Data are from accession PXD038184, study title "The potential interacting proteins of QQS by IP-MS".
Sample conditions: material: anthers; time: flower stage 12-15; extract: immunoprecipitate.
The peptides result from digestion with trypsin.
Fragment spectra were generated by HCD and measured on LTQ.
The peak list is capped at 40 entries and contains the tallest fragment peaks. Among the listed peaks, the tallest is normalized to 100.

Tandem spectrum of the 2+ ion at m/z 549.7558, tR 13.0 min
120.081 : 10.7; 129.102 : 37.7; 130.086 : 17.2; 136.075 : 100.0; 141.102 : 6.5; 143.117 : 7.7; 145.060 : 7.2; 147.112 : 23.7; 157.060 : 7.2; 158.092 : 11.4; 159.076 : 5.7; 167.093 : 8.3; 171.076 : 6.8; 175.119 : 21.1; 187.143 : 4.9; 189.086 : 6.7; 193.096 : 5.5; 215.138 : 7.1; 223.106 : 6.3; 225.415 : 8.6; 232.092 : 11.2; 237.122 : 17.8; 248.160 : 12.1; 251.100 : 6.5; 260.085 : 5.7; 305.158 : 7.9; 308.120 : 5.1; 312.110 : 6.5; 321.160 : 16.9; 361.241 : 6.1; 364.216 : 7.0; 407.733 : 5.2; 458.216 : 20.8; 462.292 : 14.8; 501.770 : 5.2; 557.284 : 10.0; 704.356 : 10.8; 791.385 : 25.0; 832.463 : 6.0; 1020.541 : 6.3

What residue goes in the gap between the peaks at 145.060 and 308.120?
It works out to 163.060, which fits tyrosine (Y) (residue mass 163.063).

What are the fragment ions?
147.112 [y1 +K], 321.160 [y2 +C(pam)], 458.216 [y3 +H], 557.284 [y4 +V], 704.356 [y5 +F], 791.385 [y6 +S], 145.060 [b2 +SG], 308.120 [b3 +Y], 129.102 [y1-H2O], 130.086 [y1-NH3], 223.106 [internal YS-CO], 251.100 [internal YS], 312.110 [internal HC(pam)], 120.081 [imm F], 136.075 [imm Y]

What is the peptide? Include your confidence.
SGYSFVHC(pam)K, probable, 90%

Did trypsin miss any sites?
It has none.

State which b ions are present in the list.
b2 and b3.